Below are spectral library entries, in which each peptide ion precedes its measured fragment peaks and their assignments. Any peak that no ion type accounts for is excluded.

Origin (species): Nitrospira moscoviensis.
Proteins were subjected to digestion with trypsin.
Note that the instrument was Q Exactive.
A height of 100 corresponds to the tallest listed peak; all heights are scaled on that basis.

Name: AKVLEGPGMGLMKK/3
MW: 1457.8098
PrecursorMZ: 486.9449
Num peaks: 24
102.055 5 Imm-E
104.054 14 Imm-M
129.103 100 y(1)-18
130.087 7 y(1)-17
147.113 12 y(1)
200.140 12 b(2)
257.196 3 y(2)-18
275.208 9 y(2)
281.198 4 b(3)-18
299.208 4 b(3)
302.154 3 MGL internal
406.249 6 y(3)
431.240 4 y(8)^2
459.751 3 y(9)^2
460.250 3 y(9)^2 13C
515.273 5 y(10)-18^2
576.356 15 y(5)
598.363 6 b(6)
707.398 4 y(6)
752.438 3 b(8)
764.417 10 y(7)
861.474 3 y(8)
918.491 8 y(9)
1047.538 4 y(10)
Confidence: 99%

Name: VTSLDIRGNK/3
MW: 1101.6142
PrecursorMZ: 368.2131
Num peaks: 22
84.082 100 Imm-K-17
86.097 91 Imm-L/I
87.056 4 Imm-N
112.088 4 Imm-R-17
129.103 58 y(1)-18
130.087 29 y(1)-17
147.113 22 y(1)
173.129 72 a(2)
201.124 15 b(2)
294.185 16 y(5)^2
408.239 5 y(7)^2
441.258 4 IRGN internal
442.243 4 DIRG internal
451.759 4 y(8)^2
474.280 3 y(4)
502.284 3 y(9)^2
570.338 5 y(5)-17
587.364 20 y(5)
684.376 4 y(6)-18
685.363 7 y(6)-17
702.390 27 y(6)
815.470 9 y(7)
Confidence: 99%

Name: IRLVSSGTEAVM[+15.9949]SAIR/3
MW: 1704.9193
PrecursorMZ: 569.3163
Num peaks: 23
158.093 24 y(1)-17
175.119 100 y(1)
253.167 14 b(2)-17
288.203 30 y(2)
359.241 17 y(3)
446.274 71 y(4)
463.261 24 b(9)-18^2
482.345 34 b(4)
529.310 93 y(5)-64
593.309 71 y(5)
628.380 51 y(6)-64
656.414 15 b(6)
692.383 40 y(6)
699.417 45 y(7)-64
713.436 36 b(7)
763.416 27 y(7)
786.484 14 a(8)
796.475 36 b(8)-18
814.480 17 b(8)
828.454 21 y(8)-64
915.529 20 a(9)
943.520 49 b(9)
1014.565 30 b(10)
Confidence: 99%

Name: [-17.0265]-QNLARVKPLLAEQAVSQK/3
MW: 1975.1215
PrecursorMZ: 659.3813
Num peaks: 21
147.113 100 y(1)
173.092 26 y(3)-17^2
257.160 17 y(2)-18
258.144 33 y(2)-17
311.173 24 a(3)
324.230 17 PLL internal
329.147 18 AEQ internal
339.167 35 b(3)
362.205 64 y(3)
400.187 22 AEQA internal
461.273 29 y(4)
502.310 24 b(9)^2
532.313 27 y(5)
566.307 30 b(5)
637.382 19 a(6)
643.349 30 y(6)-17
665.372 41 b(6)
789.409 31 y(7)
793.471 87 b(7)
860.444 62 y(8)
973.531 32 y(9)
Confidence: 99%

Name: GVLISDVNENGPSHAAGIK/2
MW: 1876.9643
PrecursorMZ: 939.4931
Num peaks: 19
129.102 26 a(2)
147.113 19 y(1)
157.097 34 b(2)
199.181 12 LI-28 internal
213.158 8 VL internal
227.177 8 LI internal
270.182 100 b(3)
316.150 13 ISD internal
317.219 13 y(3)
388.256 14 y(4)
459.296 11 y(5)
596.351 11 y(6)
780.440 15 y(8)
837.465 27 y(9)
951.497 15 y(10)
1080.539 16 y(11)
1194.587 16 y(12)
1478.699 10 y(15)-17
1495.710 25 y(15)
Confidence: 99%